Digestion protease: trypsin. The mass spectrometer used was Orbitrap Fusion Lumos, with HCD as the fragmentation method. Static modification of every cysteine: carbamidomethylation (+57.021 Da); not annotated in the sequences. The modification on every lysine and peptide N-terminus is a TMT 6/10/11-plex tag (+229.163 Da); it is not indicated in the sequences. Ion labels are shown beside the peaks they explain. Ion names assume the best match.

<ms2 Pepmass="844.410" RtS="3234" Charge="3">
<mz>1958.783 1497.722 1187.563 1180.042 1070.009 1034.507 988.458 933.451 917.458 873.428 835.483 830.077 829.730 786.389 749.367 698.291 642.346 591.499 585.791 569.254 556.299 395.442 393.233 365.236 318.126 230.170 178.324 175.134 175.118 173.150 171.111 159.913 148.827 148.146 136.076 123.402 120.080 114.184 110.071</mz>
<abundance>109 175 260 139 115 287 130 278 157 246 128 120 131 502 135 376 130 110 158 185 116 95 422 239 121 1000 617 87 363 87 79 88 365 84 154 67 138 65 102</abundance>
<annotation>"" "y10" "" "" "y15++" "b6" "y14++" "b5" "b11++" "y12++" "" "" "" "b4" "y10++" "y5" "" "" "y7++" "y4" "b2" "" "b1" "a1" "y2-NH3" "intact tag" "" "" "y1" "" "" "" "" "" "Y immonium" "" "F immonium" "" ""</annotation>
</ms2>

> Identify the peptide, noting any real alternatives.
YYTEFTPTEKDEYACR (99%)

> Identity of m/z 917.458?
Ion: b11++. m/z: 917.458. Corresponds to the first 11 residues (YYTEFTPTEKD), charge 2+.